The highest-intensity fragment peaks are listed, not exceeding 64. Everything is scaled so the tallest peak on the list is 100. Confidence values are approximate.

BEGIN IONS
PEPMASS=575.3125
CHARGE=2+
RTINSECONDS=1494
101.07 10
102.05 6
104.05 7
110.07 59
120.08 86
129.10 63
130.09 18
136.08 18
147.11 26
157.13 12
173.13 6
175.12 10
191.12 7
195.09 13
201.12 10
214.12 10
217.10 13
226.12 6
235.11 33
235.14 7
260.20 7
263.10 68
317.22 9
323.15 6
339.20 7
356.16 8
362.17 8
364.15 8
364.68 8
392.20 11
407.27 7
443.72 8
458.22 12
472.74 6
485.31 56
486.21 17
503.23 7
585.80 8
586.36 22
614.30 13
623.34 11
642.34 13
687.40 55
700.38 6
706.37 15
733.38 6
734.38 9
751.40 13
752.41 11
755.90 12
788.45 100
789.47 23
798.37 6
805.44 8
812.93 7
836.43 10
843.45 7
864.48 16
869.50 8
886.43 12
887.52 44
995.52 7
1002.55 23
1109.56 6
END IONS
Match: FDVTTTPAGLK
Estimated probability: 99%
Modifications: none
Chemical formula: C52H84N12O17
Precursor error: +2.4 ppm
Backbone bonds with an ion: 8 of 10
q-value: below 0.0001
Precursor neutral mass: 1148.610 Da
Residues the ladder does not order: P7-A8
Peak annotations:
120.08 imm. F
129.10 y1-H2O
130.09 y1-NH3
147.11 y1
173.13 internal VT-CO
201.12 internal VT
226.12 internal PAG
235.11 a2
260.20 y2
263.10 b2
317.22 y3
339.20 internal PAGL
362.17 b3
485.31 y5
687.40 y7
788.45 y8
869.50 y9-H2O
887.52 y9
1002.55 y10
Another precursor seems to contribute: HGAGYKNMLQSEFIK/3 at m/z 574.96, with b2 195.09, b4 323.15, y3 407.27, b6 614.30, y5 623.34, y6 751.40, y7 864.48, y8 995.52, y9 1109.56

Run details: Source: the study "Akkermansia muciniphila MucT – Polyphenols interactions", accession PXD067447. Organism(s): Akkermansia muciniphila ATCC BAA-835. The proteins had been digested by trypsin. Which instrument and fragmentation? Orbitrap Exploris 480 and HCD.